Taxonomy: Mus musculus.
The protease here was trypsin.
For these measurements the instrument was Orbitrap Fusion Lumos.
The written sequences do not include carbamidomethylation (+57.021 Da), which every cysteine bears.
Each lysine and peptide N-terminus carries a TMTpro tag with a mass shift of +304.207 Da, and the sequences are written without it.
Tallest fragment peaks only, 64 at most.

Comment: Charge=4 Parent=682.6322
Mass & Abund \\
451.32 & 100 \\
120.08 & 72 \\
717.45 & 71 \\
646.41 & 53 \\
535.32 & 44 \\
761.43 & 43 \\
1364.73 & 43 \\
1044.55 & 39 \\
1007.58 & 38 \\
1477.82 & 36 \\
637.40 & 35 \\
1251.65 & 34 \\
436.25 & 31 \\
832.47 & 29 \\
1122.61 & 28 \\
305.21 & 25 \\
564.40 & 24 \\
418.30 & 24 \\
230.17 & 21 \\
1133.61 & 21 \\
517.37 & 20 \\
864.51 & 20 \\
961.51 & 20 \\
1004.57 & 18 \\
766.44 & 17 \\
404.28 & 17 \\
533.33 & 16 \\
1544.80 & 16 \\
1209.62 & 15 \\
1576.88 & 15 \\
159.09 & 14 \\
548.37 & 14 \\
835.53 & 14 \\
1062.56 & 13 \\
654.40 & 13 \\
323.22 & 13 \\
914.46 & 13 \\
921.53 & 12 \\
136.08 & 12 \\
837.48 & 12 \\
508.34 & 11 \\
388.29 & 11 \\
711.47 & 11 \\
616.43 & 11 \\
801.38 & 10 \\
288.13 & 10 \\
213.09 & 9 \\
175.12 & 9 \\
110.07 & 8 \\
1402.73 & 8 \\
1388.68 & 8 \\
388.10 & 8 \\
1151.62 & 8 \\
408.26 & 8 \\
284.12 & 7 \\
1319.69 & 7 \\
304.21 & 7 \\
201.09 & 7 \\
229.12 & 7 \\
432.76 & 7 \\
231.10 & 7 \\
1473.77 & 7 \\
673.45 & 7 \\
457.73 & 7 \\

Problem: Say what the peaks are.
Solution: y1 451.32; Imm-F 120.08; b4 717.45; b3 646.41; y9 1364.73; y6 1007.58; y10 1477.82; y8 1251.65; y7 1122.61; whole tag 305.21; b1 418.30; b8-H2O 1133.61; b2 517.37; b5 864.51; b7-H2O 1004.57; y11 1576.88; y4 835.53; b6 921.53; internal TE-H2O 213.09; b8 1151.62; y2^2 304.21; internal EA 201.09; internal VE 229.12; internal TE 231.10

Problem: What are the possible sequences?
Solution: IVEAFGTEVLLEN[Deamidated]GDIDRK (prob. 99%)

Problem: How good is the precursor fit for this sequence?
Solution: Error in ppm: +0.3 (calculated m/z 682.6320).